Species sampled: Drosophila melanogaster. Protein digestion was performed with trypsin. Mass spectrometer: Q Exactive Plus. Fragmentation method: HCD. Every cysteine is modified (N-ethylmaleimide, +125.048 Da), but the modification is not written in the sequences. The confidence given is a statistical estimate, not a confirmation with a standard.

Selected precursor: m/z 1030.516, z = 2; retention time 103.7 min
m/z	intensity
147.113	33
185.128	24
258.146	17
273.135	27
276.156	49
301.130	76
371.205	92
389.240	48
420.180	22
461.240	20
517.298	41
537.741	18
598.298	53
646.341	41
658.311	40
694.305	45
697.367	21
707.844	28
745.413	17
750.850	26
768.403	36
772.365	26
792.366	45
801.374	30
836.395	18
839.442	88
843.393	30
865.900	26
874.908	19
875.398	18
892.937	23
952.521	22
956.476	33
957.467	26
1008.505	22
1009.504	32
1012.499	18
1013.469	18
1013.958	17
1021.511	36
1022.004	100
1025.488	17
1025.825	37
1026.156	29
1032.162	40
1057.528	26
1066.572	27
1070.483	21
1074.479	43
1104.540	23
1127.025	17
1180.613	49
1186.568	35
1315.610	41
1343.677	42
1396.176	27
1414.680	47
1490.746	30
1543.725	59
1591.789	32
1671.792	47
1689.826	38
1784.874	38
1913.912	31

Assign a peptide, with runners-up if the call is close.
RVDQTNELTEEVEQLEK (high)

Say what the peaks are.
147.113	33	y1
185.128	24	n/a
258.146	17	y2-H2O
273.135	27	n/a
276.156	49	y2
301.130	76	n/a
371.205	92	b3
389.240	48	y3
420.180	22	n/a
461.240	20	n/a
517.298	41	y4
537.741	18	n/a
598.298	53	n/a
646.341	41	y5
658.311	40	b11++
694.305	45	n/a
697.367	21	n/a
707.844	28	b12++
745.413	17	y6
750.850	26	n/a
768.403	36	n/a
772.365	26	b13++
792.366	45	n/a
801.374	30	n/a
836.395	18	b14++
839.442	88	n/a
843.393	30	b7
865.900	26	n/a
874.908	19	n/a
875.398	18	n/a
892.937	23	b15++
952.521	22	n/a
956.476	33	b8
957.467	26	b16++
1008.505	22	n/a
1009.504	32	n/a
1012.499	18	n/a
1013.469	18	n/a
1013.958	17	n/a
1021.511	36	precursor-H2O++
1022.004	100	precursor-NH3++
1025.488	17	n/a
1025.825	37	n/a
1026.156	29	n/a
1032.162	40	n/a
1057.528	26	b9
1066.572	27	n/a
1070.483	21	n/a
1074.479	43	n/a
1104.540	23	y9
1127.025	17	n/a
1180.613	49	n/a
1186.568	35	b10
1315.610	41	b11
1343.677	42	n/a
1396.176	27	n/a
1414.680	47	b12
1490.746	30	n/a
1543.725	59	b13
1591.789	32	n/a
1671.792	47	b14
1689.826	38	y14
1784.874	38	b15
1913.912	31	b16

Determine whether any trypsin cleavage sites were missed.
The missed-cleavage count is 1, with no cut after R1.